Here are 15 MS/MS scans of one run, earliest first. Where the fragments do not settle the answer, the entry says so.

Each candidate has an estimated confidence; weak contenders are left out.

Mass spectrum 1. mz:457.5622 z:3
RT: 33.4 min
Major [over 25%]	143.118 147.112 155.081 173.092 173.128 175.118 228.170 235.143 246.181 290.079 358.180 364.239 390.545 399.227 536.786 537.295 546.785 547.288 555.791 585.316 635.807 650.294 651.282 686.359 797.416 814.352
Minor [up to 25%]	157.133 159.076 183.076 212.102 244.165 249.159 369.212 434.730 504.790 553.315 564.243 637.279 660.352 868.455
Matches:
1) VC[Carbamidomethyl]EIAHESPTVK as its M+1 isotope, probability 99%
Modified residues: carbamidomethylation on C2 | Formula: C58H96N16O20S | Matched intensity: 29% | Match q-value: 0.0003 | Observed mass: 1369.665 Da (M+1 peak)
Fragment ions: 147.112 -> y1, 635.807 -> y11^2+, 228.170 -> y2-18, 547.288 -> y10-18^2+ M+1, 555.791 -> y10^2+, 546.785 -> y10-18^2+, 797.416 -> y7, 246.181 -> y2, 868.455 -> y8, 660.352 -> y6, 434.730 -> y8^2+

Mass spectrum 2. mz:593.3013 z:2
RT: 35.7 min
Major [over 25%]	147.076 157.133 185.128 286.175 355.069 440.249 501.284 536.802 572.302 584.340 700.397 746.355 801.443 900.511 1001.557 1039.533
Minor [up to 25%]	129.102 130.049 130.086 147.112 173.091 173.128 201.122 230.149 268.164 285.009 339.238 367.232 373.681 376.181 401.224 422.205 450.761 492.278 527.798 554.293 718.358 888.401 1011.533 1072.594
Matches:
1) RPQYSNPPVQ, probability 65%
Observed mass: 1184.588 Da
Fragment ions: 746.355 -> b6, 440.249 -> y4, 147.076 -> y1, 1039.533 -> b9, 130.049 -> y1-17, 1011.533 -> a9, 422.205 -> b7^2+, 718.358 -> a6, 373.681 -> b6^2+, 554.293 -> y5

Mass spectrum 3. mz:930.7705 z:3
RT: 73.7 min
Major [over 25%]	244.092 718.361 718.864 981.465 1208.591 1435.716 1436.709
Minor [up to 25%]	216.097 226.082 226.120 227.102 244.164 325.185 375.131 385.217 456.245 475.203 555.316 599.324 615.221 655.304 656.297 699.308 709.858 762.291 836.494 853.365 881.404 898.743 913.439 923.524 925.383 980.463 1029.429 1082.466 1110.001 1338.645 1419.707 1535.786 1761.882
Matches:
1) NEMPQVSENPEVPGENDSPALAVHTK as its M+1 isotope, probability 65%
2) NEMPQVSENPEVPGEN[Deamidated]DSPALAVHTK, probability 5%
3) NEMPQVSEN[Deamidated]PEVPGENDSPALAVHTK, probability 5%
Observed mass: 2789.290 Da (M+1 peak)
Fragment ions for the leading candidate: 1436.709 -> y14 M+1, 718.864 -> y14^2+ M+1, 1435.716 -> y14, 244.092 -> b2, 718.361 -> y14^2+, 375.131 -> b3, 655.304 -> int(PQVSEN), 227.102 -> int(PE), 216.097 -> a2, 555.316 -> y5, 836.494 -> y8, 325.185 -> int(PQV), 923.524 -> y9, 385.217 -> y3, 699.308 -> b6, 226.082 -> b2-18, 226.120 -> int(PQ), 1338.645 -> y13, 1029.429 -> b9

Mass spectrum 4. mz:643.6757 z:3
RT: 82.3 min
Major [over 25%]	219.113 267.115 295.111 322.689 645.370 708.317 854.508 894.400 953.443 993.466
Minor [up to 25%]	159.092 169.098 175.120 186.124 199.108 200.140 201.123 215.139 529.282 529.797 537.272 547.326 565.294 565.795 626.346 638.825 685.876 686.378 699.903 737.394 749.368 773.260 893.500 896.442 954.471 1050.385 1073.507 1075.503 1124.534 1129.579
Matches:
1) GSN[Deamidated]GTILSTKDPLPTIASR, probability 60%
Observed mass: 1928.005 Da
Fragment ions: 322.689 -> y6^2+, 854.508 -> y8, 699.903 -> y13^2+, 175.120 -> y1, 547.326 -> y5

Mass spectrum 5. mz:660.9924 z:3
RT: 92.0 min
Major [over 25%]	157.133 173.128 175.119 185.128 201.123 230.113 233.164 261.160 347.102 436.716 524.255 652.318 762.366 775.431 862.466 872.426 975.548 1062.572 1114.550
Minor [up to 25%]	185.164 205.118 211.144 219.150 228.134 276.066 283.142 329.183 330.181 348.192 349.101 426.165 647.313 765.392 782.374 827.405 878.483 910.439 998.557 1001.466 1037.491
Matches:
1) TQVFYDILEPQSHEFK, probability 90%
Modified residues: none | Formula: C92H133N21O28 | Matched intensity: 22% | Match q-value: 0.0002 | Observed mass: 1979.955 Da
Fragment ions: 872.426 -> y7, 230.113 -> b2, 436.716 -> y7^2+, 1114.550 -> y9, 1001.466 -> y8, 426.165 -> int(FYD), 329.183 -> b3, 647.313 -> y5

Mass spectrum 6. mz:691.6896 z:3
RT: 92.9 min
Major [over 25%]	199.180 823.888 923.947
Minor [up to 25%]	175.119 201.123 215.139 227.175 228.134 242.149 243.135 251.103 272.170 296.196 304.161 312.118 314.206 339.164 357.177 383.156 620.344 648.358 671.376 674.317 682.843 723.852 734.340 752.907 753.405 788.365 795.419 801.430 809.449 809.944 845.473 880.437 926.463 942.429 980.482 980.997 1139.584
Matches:
1) IISLAEVVC[Carbamidomethyl]ATDVC[Carbamidomethyl]NRPR, probability 99%
Modified residues: carbamidomethylation on C9 and carbamidomethylation on C14 | Formula: C86H149N27O28S2 | Matched intensity: 55% | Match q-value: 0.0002 | Observed mass: 2072.047 Da
Fragment ions: 923.947 -> y16^2+, 199.180 -> a2, 823.888 -> y14^2+, 788.365 -> y13^2+, 227.175 -> b2, 674.317 -> y11^2+, 880.437 -> y15^2+, 723.852 -> y12^2+, 980.482 -> y17^2+, 175.119 -> y1, 201.123 -> int(IS), 272.170 -> y2, 296.196 -> b3-18, 314.206 -> b3

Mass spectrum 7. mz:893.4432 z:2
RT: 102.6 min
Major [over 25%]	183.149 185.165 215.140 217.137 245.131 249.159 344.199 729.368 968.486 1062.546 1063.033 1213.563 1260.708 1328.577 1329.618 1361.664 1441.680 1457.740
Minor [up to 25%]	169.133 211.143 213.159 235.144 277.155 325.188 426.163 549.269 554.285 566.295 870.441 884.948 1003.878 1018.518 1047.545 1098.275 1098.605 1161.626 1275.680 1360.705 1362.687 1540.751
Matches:
1) IMVLDGGMGTMIQQYK as its M+1 isotope, probability 90%
Modified residues: none | Formula: C77H129N19O23S3 | Matched intensity: 33% | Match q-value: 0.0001 | Organism: Cricetulus griseus | Observed mass: 1784.872 Da (M+1 peak)
Fragment ions: 245.131 -> b2, 217.137 -> a2, 344.199 -> b3, 1213.563 -> y11, 968.486 -> y8, 1441.680 -> y13, 1329.618 -> b13-18, 566.295 -> y4, 1540.751 -> y14, 549.269 -> y4-17

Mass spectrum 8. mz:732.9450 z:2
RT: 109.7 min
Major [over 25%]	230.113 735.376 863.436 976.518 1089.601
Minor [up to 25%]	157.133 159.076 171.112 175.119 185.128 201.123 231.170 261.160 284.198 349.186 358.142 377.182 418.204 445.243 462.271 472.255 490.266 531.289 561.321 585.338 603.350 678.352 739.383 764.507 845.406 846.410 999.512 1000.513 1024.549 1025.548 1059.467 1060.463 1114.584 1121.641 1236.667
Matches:
1) VAIVKPGVPMEIVL, probability 75%
Observed mass: 1463.875 Da
Fragment ions: 1121.641 -> b11, 764.507 -> b8, 231.170 -> y2, 171.112 -> b2, 284.198 -> b3, 561.321 -> b11^2+

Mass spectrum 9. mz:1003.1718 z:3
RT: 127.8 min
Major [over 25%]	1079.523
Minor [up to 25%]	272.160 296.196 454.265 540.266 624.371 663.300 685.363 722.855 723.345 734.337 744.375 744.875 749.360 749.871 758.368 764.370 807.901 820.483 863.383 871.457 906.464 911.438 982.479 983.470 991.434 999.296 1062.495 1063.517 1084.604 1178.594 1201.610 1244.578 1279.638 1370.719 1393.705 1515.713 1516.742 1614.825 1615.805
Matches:
1) SLAEDFAEQPIKDAVITVPAFFNQAER as its M+1 isotope, probability 85%
Modified residues: none | Formula: C136H208N34O43 | Matched intensity: 76% | Observed mass: 3006.494 Da (M+1 peak)
Fragment ions: 1079.523 -> y9, 758.368 -> b14^2+, 540.266 -> y9^2+, 1279.638 -> y11, 1515.713 -> b14, 722.855 -> b13^2+, 991.434 -> b9, 807.901 -> b15^2+, 906.464 -> b17-17^2+, 1178.594 -> y10, 1614.825 -> b15, 624.371 -> int(PIKDAV), 911.438 -> y7, 764.370 -> y6, 272.160 -> b3, 734.337 -> b7, 749.360 -> b14-18^2+, 982.479 -> y8, 863.383 -> b8, 1062.495 -> y9-17, 663.300 -> b6, 454.265 -> int(PIKD)

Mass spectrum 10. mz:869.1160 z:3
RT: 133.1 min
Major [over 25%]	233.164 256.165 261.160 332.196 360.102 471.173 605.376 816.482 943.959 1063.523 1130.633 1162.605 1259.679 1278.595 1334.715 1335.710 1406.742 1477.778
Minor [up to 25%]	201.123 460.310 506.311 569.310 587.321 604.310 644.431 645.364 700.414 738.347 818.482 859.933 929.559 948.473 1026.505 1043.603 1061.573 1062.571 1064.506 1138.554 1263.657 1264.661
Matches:
1) AAILSMLPEEDVATTNENVVALFR as its M+2 isotope, probability 90%
Modified residues: none | Formula: C114H187N29O38S | Matched intensity: 35% | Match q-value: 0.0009 | Observed mass: 2604.326 Da (M+2 peak)
Fragment ions: 332.196 -> int(ALF), 1162.605 -> y10, 605.376 -> y5, 256.165 -> b3, 1335.710 -> y12 M+1, 1334.715 -> y12, 943.959 -> y17-17^2+, 471.173 -> int(PEED), 587.321 -> b6, 1061.573 -> y9, 1062.571 -> y9 M+1, 569.310 -> b6-18, 1264.661 -> y11 M+1, 700.414 -> b7, 818.482 -> y7, 1263.657 -> y11, 506.311 -> y4

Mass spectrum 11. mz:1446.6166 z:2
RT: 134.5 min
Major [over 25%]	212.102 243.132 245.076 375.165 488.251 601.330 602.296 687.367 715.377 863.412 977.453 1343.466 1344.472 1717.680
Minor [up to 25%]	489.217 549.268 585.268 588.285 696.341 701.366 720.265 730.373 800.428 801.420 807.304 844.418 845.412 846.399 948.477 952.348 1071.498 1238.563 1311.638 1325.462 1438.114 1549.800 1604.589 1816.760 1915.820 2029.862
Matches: unknown
Observed mass: 2891.219 Da

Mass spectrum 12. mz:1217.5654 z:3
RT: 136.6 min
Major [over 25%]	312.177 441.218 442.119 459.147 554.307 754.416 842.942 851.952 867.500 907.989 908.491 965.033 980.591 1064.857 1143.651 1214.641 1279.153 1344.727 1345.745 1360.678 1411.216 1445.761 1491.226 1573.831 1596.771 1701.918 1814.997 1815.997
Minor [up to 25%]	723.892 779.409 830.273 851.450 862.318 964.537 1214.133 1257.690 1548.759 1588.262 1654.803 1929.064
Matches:
1) NDNDPNC[Carbamidomethyl]TYEGDN[Deamidated]NVLLQQTSNYLLSLLEHR, probability 45%
2) NDNDPNC[Carbamidomethyl]TYEGDNN[Deamidated]VLLQQTSNYLLSLLEHR, probability 35%
Positional isomers that this scan does not fully resolve.
Organism: Cricetulus griseus | Observed mass: 3649.674 Da
Fragment ions for the leading candidate: 1596.771 -> y27^2+, 754.416 -> y6, 1445.761 -> y12, 459.147 -> b4, 1360.678 -> y23^2+, 1214.641 -> y21^2+, 1573.831 -> y13, 312.177 -> y2, 867.500 -> y7, 1411.216 -> y24^2+, 1815.997 -> y15 M+1, 1701.918 -> y14, 908.491 -> y15^2+ M+1, 441.218 -> y3, 980.591 -> y8, 842.942 -> y14-17^2+, 1279.153 -> y22^2+, 1491.226 -> y25^2+, 1814.997 -> y15, 1344.727 -> y11, 907.989 -> y15^2+, 554.307 -> y4, 442.119 -> b4-17, 851.952 -> y14^2+ M+1, 965.033 -> y16^2+ M+1, 1143.651 -> y9, 1588.262 -> y27-17^2+, 1257.690 -> y10, 830.273 -> b7, 851.450 -> y14^2+, 964.537 -> y16^2+

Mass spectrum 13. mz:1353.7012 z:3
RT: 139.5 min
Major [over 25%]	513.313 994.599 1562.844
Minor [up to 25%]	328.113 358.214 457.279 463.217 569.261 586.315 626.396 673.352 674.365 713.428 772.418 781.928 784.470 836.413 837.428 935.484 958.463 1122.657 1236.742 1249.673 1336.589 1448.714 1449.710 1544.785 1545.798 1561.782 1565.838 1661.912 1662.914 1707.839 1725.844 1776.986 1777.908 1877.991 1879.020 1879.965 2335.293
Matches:
1) TWQTSASTISASNLIYPIFVTDVPDDIQPIASLPGIAR as its M+1 isotope, probability 75%
2) TWQTSASTISASN[Deamidated]LIYPIFVTDVPDDIQPIASLPGIAR, probability 10%
Organism: Cricetulus griseus | Observed mass: 4058.082 Da (M+1 peak)
Fragment ions for the leading candidate: 1562.844 -> y15, 994.599 -> y10, 513.313 -> y5, 1877.991 -> y18, 673.352 -> int(PIFVTD), 358.214 -> int(PIF), 784.470 -> y8, 1122.657 -> y11, 713.428 -> y7, 1662.914 -> y16 M+1, 958.463 -> b9-18, 781.928 -> y15^2+, 457.279 -> int(PIFV), 626.396 -> y6, 1561.782 -> b15, 1661.912 -> y16, 463.217 -> int(FVTD), 328.113 -> int(PDD)

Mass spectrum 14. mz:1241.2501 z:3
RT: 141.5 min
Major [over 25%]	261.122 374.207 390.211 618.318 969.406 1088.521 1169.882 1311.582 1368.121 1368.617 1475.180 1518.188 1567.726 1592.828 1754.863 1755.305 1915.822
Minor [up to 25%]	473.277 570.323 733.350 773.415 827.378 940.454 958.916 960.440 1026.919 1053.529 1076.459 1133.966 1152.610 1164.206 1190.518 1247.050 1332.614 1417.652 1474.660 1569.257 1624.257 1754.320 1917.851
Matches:
1) TLPYLVSNVIELLDVDPNDQEEDGANIDLDSQR with a sodium ion in place of a proton (+21.982 Da); the site is not settled, probability 90%
Organism: Cricetulus griseus | Observed mass: 3720.728 Da
Fragment ions: 1368.617 -> y24^2+ M+1, 261.122 -> int(PY), 374.207 -> int(LPY), 1518.188 -> y27^2+, 1088.521 -> y10, 1915.822 -> y17, 1368.121 -> y24^2+, 1567.726 -> y28^2+, 390.211 -> y3, 618.318 -> y5, 1311.582 -> y23^2+, 1169.882 -> y31^3+, 1754.320 -> y31^2+, 1624.257 -> y29^2+, 1190.518 -> y21^2+, 1417.652 -> y25^2+, 473.277 -> int(PYLV), 1474.660 -> y26^2+, 733.350 -> y6, 1133.966 -> y20^2+, 1332.614 -> y12, 1076.459 -> y19^2+, 1247.050 -> y22^2+, 570.323 -> b5-18, 1026.919 -> y18^2+

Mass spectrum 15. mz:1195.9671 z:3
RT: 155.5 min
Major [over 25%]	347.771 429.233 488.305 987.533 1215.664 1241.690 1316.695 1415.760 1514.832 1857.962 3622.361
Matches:
1) SVLELGSGTGAVGLMAATLGADVVVTDLEELQDLLK as its M+1 isotope, probability 60%
Observed mass: 3584.879 Da (M+1 peak)
Fragment ions: 1415.760 -> y12, 1316.695 -> y11, 1514.832 -> y13, 987.533 -> y8, 488.305 -> y4, 429.233 -> b4

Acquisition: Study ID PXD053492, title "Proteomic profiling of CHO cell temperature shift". This one is from Cricetulus griseus. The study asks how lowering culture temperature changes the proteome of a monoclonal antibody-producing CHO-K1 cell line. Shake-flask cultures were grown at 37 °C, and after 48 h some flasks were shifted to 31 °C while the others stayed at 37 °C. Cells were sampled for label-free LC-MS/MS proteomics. Sample conditions: strain: CHO-K1 (monoclonal antibody producing); material: cells; medium: SFM-II; treatment: temperature shift to 31 °C. The digesting enzyme was trypsin. How were the spectra acquired? On Orbitrap Eclipse, using HCD.